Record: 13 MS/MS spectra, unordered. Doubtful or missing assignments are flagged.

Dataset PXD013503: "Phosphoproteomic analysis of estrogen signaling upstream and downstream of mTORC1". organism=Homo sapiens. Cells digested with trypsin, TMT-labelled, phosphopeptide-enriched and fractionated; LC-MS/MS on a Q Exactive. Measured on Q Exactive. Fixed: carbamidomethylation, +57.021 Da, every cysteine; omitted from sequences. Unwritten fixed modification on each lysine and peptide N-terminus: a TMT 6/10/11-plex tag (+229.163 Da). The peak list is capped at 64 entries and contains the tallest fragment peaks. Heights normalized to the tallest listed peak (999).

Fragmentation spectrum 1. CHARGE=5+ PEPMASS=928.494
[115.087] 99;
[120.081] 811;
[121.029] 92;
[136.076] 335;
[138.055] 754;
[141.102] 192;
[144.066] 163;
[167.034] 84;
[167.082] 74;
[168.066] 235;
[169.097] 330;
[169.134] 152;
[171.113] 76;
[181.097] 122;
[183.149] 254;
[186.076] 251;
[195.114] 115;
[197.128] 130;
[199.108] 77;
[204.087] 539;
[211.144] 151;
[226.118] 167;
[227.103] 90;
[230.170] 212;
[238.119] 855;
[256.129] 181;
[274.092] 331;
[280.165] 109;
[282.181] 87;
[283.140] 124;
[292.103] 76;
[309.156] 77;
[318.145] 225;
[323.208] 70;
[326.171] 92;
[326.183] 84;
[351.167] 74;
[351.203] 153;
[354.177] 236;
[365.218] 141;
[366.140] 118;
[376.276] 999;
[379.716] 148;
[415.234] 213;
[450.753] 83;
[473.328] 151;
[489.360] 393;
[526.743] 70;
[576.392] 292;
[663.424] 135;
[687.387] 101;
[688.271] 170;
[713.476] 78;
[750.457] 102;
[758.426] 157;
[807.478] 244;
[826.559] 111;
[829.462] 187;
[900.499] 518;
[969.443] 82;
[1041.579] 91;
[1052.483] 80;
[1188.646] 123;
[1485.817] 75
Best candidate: none found
Neutral mass: 4637.434 Da

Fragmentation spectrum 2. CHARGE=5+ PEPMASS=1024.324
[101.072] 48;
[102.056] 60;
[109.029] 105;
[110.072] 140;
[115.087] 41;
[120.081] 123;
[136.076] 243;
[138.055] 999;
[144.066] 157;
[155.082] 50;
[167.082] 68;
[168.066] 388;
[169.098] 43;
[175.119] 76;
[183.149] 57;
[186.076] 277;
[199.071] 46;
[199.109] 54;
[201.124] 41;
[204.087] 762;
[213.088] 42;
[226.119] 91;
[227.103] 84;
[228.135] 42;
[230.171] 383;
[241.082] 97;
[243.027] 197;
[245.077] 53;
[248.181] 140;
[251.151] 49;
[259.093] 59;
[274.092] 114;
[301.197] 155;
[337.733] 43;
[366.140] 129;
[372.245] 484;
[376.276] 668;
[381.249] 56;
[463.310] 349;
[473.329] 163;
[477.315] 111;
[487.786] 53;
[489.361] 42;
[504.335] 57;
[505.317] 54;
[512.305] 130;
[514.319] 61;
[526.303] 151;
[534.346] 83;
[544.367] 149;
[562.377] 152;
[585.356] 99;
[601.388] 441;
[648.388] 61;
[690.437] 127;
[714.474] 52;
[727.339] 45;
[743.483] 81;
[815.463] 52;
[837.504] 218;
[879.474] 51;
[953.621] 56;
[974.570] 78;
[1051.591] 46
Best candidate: no peptide assigned
Neutral mass: 5116.584 Da

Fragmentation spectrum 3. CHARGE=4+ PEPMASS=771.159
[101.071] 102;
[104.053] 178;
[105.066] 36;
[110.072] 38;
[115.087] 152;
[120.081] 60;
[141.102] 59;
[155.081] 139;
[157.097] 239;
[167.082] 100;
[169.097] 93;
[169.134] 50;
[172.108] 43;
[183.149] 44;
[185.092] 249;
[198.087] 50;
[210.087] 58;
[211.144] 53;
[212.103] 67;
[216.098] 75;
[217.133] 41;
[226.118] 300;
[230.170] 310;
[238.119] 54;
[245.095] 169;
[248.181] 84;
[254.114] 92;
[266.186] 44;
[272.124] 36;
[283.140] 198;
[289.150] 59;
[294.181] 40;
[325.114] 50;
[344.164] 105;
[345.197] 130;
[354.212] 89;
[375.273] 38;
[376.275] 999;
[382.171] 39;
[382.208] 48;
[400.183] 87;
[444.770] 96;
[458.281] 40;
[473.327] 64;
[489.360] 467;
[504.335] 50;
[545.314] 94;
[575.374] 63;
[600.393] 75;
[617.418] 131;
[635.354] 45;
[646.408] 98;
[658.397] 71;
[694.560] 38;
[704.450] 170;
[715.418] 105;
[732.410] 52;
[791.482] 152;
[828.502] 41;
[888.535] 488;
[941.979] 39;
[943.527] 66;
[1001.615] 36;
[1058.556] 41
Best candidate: none found
Neutral mass: 3080.607 Da

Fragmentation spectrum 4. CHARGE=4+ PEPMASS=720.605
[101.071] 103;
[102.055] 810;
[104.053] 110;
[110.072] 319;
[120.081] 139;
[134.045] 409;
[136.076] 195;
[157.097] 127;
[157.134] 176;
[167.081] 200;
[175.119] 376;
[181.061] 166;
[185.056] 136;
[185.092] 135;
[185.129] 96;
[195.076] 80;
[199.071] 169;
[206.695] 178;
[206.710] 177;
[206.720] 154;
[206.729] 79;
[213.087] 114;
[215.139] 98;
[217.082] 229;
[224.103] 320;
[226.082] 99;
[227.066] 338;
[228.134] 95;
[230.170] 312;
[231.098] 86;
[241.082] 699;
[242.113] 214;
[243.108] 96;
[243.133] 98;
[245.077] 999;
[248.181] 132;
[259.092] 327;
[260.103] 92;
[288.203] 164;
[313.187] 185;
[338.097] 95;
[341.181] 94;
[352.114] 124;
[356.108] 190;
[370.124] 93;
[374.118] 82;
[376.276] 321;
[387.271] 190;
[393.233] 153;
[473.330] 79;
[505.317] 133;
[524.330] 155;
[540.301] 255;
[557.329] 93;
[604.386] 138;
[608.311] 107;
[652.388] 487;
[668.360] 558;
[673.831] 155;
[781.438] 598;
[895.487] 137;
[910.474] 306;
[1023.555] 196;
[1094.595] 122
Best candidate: no confident match
Neutral mass: 2878.391 Da

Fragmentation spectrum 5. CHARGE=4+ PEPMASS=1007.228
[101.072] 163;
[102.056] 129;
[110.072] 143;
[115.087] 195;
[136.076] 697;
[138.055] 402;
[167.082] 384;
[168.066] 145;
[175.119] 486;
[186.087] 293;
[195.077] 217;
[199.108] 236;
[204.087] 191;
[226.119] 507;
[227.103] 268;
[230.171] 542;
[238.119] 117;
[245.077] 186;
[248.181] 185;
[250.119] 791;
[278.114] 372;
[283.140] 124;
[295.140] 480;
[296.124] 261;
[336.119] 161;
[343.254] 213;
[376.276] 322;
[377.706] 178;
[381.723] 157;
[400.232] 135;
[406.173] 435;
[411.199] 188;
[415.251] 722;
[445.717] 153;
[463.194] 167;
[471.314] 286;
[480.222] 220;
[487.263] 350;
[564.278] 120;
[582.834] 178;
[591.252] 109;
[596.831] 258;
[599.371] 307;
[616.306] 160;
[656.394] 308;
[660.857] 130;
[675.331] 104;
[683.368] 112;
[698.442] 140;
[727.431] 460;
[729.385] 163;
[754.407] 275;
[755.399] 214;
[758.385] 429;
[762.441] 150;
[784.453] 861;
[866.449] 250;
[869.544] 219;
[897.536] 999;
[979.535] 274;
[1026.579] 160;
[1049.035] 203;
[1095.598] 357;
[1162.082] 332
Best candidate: LQQGAGLES[Phospho]PQGQPEPGAAS[Phospho]PQRQQDLHLESPQR with an M+2 precursor
Estimated probability: 95%
Protein's organism: Homo sapiens
Neutral mass: 4024.883 Da (M+2 peak)
Fragment assignments:
  101.072 immonium Q
  102.056 immonium E
  110.072 immonium H
  175.119 y1
  186.087 int(GAG)
  226.119 int(PGA)
  230.171 intact tag
  283.140 int(PQG)
  343.254 b1
  400.232 y3
  411.199 int(PQGQ)
  471.314 b2
  487.263 y4
  599.371 b3
  616.306 y5
  656.394 b4
  727.431 b5
  729.385 y6
  784.453 b6
  866.449 y7
  869.544 a7
  897.536 b7
  979.535 y8
  1026.579 b8
  1049.035 y19-H3PO4²⁺
  1095.598 b9-H3PO4
  1162.082 y21-H3PO4²⁺

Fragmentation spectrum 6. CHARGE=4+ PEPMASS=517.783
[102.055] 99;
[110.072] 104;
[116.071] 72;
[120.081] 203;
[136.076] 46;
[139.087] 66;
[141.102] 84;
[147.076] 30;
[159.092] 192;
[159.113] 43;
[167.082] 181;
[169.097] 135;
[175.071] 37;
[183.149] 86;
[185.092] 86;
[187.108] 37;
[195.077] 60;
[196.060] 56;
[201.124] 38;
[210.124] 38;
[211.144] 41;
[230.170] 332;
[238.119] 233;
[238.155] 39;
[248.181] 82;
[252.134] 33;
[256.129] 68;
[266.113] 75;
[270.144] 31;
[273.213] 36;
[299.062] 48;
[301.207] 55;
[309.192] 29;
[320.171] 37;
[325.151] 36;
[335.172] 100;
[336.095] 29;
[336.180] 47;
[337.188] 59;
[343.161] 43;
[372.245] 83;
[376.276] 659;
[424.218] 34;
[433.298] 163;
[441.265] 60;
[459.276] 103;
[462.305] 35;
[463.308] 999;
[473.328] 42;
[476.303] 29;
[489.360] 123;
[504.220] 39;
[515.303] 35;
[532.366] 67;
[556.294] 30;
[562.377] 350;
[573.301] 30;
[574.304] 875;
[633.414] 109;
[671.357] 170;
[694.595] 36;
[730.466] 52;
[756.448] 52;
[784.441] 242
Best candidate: unidentified
Neutral mass: 2067.103 Da

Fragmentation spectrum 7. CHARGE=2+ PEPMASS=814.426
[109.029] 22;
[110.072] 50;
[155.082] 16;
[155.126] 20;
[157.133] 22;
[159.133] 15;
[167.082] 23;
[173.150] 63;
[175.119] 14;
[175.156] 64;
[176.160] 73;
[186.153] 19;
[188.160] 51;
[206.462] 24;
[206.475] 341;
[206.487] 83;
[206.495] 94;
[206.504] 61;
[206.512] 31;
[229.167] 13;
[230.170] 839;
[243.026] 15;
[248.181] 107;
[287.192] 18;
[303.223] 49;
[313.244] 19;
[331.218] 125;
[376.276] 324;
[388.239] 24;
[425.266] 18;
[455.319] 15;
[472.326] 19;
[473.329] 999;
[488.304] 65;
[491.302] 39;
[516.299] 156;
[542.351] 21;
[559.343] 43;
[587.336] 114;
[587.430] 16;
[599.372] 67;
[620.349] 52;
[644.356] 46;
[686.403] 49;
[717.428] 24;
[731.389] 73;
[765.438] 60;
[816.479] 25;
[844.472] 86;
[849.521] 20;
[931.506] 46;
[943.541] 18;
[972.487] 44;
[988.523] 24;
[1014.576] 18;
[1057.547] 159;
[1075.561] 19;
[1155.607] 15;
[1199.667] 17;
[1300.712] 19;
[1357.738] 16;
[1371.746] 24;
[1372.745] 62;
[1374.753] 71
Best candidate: SAQT[Phospho]SASVNPK
Estimated probability: 45%
Lower-ranked matches: SAQTSAS[Phospho]VNPK (confidence 25%); SAQTS[Phospho]ASVNPK (confidence 20%)
Positional isomers that this scan does not fully resolve.
Neutral mass: 1626.837 Da
Fragment assignments, assuming the first:
  230.170 intact tag
  376.276 y1
  388.239 b2
  455.319 y2-H2O
  473.329 y2
  488.304 a3
  516.299 b3
  765.438 p-H3PO4²⁺
  1014.576 y8-H3PO4
  1057.547 b9-H3PO4
Further peaks fit a co-eluting peptide: TGQAGSLSGS[Phospho]PK, 2+, precursor 814.43. Ions: b4 587.336, b5 644.356, b6 731.389, b7 844.472, b8 931.506, b9 988.523

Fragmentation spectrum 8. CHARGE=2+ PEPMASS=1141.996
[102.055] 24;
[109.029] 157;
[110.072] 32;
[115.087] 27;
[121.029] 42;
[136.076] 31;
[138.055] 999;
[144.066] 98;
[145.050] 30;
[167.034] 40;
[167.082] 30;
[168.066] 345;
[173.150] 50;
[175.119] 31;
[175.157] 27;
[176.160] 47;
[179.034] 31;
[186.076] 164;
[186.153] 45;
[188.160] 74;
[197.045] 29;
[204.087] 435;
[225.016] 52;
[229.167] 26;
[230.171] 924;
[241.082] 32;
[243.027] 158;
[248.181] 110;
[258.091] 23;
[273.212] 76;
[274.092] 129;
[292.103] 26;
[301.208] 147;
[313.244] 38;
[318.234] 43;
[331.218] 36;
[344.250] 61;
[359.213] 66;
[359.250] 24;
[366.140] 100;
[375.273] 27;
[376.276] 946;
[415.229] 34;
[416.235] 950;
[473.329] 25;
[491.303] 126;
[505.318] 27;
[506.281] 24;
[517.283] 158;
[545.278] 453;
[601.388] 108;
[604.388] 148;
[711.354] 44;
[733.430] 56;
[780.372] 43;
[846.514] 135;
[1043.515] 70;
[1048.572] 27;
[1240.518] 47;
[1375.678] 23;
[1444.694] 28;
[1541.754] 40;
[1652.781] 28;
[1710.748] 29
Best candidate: unidentified
Neutral mass: 2281.977 Da

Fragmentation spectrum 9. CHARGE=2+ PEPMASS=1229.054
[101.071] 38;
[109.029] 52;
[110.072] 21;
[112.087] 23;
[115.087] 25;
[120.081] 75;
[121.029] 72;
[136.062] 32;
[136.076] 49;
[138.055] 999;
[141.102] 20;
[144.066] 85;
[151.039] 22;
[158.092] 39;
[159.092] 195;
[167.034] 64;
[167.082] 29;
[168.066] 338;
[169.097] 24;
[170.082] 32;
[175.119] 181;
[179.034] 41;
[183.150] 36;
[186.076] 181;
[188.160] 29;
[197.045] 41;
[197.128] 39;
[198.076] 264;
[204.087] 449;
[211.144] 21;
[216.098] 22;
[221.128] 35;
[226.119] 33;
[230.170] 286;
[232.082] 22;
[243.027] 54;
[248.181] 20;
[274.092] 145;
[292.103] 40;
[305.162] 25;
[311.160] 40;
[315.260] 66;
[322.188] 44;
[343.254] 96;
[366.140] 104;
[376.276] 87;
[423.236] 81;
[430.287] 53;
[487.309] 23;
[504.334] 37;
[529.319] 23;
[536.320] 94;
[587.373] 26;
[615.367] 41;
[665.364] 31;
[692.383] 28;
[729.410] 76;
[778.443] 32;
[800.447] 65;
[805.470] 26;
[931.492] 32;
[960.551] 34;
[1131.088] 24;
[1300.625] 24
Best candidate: LSGQNAMGS[Phospho]QDS[Phospho]LLEITFR with an M+1 precursor
Estimated probability: 80%
Lower-ranked matches: LSGQNAMGS[Phospho]Q[Deamidated]DS[Phospho]LLEITFR (confidence 10%)
Deamidation and a 13C precursor both add about 1 Da.
Protein's organism: Homo sapiens
Neutral mass: 2456.093 Da (M+1 peak)
Fragment assignments, assuming the first:
  101.071 immonium Q
  112.087 immonium R-NH3
  120.081 immonium F
  158.092 y1-NH3
  175.119 y1
  230.170 intact tag
  305.162 y2-NH3
  315.260 a1
  322.188 y2
  343.254 b1
  423.236 y3
  430.287 b2
  487.309 b3
  536.320 y4
  587.373 a4
  615.367 b4
  665.364 y5
  729.410 b5
  778.443 y6
  800.447 b6
  931.492 b7
  960.551 y8-H3PO4
  1300.625 b11-H3PO4

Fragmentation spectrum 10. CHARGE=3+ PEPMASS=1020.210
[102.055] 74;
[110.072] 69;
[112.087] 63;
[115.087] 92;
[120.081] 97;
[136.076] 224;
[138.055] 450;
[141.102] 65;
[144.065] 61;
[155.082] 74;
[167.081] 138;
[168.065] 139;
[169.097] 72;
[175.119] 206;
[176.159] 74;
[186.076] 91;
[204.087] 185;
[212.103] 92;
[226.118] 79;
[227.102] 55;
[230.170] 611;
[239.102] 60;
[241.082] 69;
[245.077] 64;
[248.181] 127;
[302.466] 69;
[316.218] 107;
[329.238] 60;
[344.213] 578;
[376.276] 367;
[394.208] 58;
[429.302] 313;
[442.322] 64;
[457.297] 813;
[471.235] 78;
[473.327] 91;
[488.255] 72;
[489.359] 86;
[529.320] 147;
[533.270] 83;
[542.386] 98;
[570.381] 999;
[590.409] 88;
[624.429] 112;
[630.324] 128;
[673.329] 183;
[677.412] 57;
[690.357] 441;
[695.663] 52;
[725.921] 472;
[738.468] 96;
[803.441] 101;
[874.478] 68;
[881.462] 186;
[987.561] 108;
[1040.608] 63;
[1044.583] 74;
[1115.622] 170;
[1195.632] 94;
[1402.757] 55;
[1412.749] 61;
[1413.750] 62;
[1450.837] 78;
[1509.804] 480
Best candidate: NLLPAYRPNLS[Phospho]PPAEAGLALPPTGYR with an M+1 precursor
Estimated probability: 99%
Protein's organism: Homo sapiens
Neutral mass: 3057.608 Da (M+1 peak)
Fragment assignments:
  102.055 immonium E
  112.087 immonium R-NH3
  136.076 immonium Y
  141.102 int(PA-CO)
  169.097 int(PA)
  175.119 y1
  212.103 int(PN)
  230.170 intact tag
  316.218 a1
  344.213 b1
  429.302 a2
  457.297 b2
  488.255 int(PAYR)
  529.320 b7²⁺
  542.386 a3
  570.381 b3
  673.329 y6-NH3
  690.357 y6
  725.921 b11-H3PO4²⁺
  738.468 b5
  803.441 y7
  874.478 y8
  987.561 y9
  1040.608 b7-NH3
  1044.583 y10
  1115.622 y11
  1195.632 y23-H3PO4²⁺
  1412.749 y14
  1413.750 y14 iso1
  1450.837 b11-H3PO4
  1509.804 y15

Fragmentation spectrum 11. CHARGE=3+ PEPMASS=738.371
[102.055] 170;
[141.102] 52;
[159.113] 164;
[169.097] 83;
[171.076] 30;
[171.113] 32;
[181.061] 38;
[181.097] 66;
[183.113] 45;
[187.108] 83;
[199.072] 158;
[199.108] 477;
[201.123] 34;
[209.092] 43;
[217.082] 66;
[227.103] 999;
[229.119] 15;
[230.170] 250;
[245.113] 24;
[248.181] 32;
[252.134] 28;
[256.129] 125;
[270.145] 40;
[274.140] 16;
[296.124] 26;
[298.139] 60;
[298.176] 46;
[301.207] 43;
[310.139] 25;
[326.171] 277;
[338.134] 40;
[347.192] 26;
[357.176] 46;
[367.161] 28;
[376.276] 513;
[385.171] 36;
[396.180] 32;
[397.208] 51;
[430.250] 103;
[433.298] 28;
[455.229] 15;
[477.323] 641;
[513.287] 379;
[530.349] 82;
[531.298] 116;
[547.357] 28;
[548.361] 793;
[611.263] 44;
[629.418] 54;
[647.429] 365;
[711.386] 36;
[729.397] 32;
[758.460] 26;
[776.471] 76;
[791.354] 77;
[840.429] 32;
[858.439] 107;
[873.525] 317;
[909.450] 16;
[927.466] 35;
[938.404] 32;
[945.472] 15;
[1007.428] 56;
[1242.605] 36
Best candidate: AET[Phospho]PTESVSEPEVATK
Estimated probability: 55%
Lower-ranked matches: AETPTESVS[Phospho]EPEVATK (confidence 35%); AETPTES[Phospho]VSEPEVATK (confidence 10%)
Positional isomers that this scan does not fully resolve.
Protein's organism: Homo sapiens
Neutral mass: 2212.091 Da
Fragment assignments, assuming the first:
  102.055 immonium E
  159.113 int(SV-CO)
  169.097 int(SV-H2O)
  171.113 int(VA)
  181.097 int(PT-H2O)
  187.108 int(SV)
  199.072 int(ES-H2O)
  199.108 int(PT)
  201.123 int(EV-CO)
  209.092 int(EP-H2O)
  217.082 int(ES)
  227.103 int(EP)
  229.119 int(EV)
  230.170 intact tag
  256.129 int(SVS-H2O)
  274.140 int(SVS)
  301.207 b1
  326.171 int(PEV)
  376.276 y1
  397.208 int(PEVA)
  430.250 b2
  477.323 y2
  513.287 b3-H3PO4
  530.349 y3-H2O
  548.361 y3
  611.263 b3
  629.418 y4-H2O
  647.429 y4
  711.386 b5-H3PO4
  758.460 y5-H2O
  776.471 y5
  791.354 b5-H2O
  840.429 b6-H3PO4
  873.525 y6
  927.466 b7-H3PO4
  938.404 b6
  1007.428 b7-H2O
  1242.605 b10-H3PO4

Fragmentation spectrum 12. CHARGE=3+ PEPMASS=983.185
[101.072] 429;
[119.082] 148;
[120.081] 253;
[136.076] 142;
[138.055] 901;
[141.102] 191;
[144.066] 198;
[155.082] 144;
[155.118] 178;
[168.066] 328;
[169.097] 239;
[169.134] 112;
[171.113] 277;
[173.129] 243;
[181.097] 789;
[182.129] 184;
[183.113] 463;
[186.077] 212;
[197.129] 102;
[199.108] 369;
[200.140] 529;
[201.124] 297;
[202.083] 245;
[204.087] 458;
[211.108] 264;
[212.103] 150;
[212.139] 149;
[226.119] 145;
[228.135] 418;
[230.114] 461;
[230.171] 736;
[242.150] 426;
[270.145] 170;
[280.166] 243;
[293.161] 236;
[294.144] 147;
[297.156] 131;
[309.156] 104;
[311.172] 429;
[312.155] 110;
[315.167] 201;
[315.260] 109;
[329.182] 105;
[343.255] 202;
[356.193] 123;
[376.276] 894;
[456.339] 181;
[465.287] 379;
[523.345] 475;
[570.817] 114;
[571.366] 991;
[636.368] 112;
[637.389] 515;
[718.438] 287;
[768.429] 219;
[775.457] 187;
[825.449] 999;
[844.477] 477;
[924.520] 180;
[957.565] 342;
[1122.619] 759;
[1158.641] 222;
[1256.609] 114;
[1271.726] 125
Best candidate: LLDFGS[Phospho]LSNLQVTQPTVGMNFK
Estimated probability: 85%
Lower-ranked matches: LLDFGSLS[Phospho]NLQVTQPTVGMNFK (confidence 10%)
Positional isomers that this scan does not fully resolve.
Protein's organism: Homo sapiens
Neutral mass: 2946.533 Da
Fragment assignments, assuming the first:
  101.072 immonium Q
  120.081 immonium F
  230.171 intact tag
  297.156 int(LSN-H2O)
  311.172 int(QVT-H2O)
  315.167 int(LSN)
  315.260 a1
  329.182 int(QVT)
  343.255 b1
  356.193 int(NLQ)
  376.276 y1
  456.339 b2
  523.345 y2
  571.366 b3
  637.389 y3
  718.438 b4
  768.429 y4
  775.457 b5
  825.449 y5
  844.477 b6-H3PO4
  924.520 y6
  957.565 b7-H3PO4
  1122.619 y8
  1158.641 b9-H3PO4
  1256.609 b9
  1271.726 b10-H3PO4

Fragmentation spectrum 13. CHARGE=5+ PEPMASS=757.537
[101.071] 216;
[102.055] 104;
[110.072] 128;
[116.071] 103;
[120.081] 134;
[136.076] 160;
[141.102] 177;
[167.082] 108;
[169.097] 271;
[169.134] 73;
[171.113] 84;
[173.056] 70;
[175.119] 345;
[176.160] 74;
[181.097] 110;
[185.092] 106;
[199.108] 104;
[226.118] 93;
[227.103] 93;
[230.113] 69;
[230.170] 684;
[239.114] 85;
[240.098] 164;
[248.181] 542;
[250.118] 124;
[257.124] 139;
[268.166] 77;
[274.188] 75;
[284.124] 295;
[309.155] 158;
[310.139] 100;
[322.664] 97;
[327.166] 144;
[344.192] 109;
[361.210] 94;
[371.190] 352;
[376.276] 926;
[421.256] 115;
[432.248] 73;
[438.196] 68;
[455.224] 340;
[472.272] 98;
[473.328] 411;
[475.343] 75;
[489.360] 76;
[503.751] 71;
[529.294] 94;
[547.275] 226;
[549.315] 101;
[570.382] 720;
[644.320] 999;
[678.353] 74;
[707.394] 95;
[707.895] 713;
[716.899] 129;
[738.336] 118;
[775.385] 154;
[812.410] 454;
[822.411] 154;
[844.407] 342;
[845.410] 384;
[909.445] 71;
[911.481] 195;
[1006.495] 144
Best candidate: no peptide assigned
Neutral mass: 3782.649 Da